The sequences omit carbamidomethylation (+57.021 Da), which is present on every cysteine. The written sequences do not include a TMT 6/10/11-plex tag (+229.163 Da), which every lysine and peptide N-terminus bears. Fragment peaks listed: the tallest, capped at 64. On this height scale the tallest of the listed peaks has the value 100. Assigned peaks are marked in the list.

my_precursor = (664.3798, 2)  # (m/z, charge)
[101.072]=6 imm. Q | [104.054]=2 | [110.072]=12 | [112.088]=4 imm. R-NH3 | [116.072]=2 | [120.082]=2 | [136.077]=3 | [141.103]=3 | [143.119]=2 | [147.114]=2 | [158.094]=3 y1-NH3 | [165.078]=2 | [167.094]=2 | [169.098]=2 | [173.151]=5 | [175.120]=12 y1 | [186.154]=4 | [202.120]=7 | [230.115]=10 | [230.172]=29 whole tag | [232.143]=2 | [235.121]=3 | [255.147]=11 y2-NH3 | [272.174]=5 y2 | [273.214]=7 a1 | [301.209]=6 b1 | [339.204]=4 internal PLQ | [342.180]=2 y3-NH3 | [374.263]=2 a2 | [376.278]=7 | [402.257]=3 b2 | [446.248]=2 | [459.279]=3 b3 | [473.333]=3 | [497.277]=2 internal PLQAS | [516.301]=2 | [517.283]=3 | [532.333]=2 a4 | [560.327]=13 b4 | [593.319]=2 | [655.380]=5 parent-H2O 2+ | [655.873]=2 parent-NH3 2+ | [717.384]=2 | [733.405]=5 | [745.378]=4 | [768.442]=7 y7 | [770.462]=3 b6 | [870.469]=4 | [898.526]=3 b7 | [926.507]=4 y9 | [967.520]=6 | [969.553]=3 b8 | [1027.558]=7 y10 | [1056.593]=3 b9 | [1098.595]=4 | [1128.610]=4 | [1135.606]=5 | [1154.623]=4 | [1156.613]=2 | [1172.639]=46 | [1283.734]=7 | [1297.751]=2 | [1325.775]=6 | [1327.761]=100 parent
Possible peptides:
1) ATGTPLQASPR: firm, 99%
Chemical formula: C54[13C]4H99N16[15N]O18
Theoretical neutral mass: 1326.7459 Da
Precursor error: -0.6 ppm
Cleavages seen: 9 of 10
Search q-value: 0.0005
Measured neutral mass: 1326.745 Da

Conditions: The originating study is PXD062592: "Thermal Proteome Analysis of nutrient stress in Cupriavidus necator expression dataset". The sample under study is from Cupriavidus necator H16. Sample conditions: strain: H16; material: cells. Digest: trypsin. Which instrument? Q Exactive. Fragments with a clear isotope pattern were recalculated as singly charged ions.